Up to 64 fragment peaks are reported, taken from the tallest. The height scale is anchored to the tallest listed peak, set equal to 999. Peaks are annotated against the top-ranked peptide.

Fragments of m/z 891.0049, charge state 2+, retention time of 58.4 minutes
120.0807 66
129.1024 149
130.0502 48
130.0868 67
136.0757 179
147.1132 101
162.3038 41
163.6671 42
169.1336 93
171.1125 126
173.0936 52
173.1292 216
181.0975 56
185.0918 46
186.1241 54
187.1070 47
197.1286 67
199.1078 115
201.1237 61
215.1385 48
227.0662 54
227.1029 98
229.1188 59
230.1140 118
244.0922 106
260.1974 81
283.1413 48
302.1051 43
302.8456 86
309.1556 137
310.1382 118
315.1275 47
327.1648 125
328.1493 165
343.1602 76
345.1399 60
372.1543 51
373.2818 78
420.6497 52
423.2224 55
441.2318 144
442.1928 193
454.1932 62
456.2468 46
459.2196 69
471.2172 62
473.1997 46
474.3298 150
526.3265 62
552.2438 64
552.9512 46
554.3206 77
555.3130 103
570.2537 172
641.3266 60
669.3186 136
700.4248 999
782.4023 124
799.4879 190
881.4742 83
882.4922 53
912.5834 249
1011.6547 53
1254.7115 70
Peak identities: 129.1024 -> y_1-H2O; 130.0868 -> y_1-NH3; 147.1132 -> y_1; 173.1292 -> a_2; 201.1237 -> b_2; 260.1974 -> y_2; 309.1556 -> int(PTQ-H2O); 310.1382 -> int(PET-H2O); 327.1648 -> int(PTQ); 328.1493 -> int(PET); 343.1602 -> int(DQV); 345.1399 -> int(TQD); 372.1543 -> int(QDQ); 373.2818 -> y_3; 441.2318 -> int(PETL); 442.1928 -> int(PTQD); 456.2468 -> int(DQVL); 471.2172 -> int(QDQV); 473.1997 -> int(TQDQ); 474.3298 -> y_4; 554.3206 -> int(PETLL); 570.2537 -> int(PTQDQ); 669.3186 -> int(PTQDQV); 700.4248 -> y_6; 799.4879 -> y_7; 882.4922 -> p-NH3^2; 912.5834 -> y_8; 1011.6547 -> y_9
Match: TVPTQDQVLVPETLLK
Match confidence: 99%
Modified residues: none
Chemical formula: C80H137N19O26
Calculated monoisotopic mass: 1779.9982 Da
Explained intensity: 61%
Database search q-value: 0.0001
Residues the ladder does not order: T1-V2, P3-Q7, P11-E12

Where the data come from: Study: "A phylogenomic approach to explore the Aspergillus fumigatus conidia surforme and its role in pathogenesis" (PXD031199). Digestion: trypsin. Acquisition instrument: Q Exactive HF.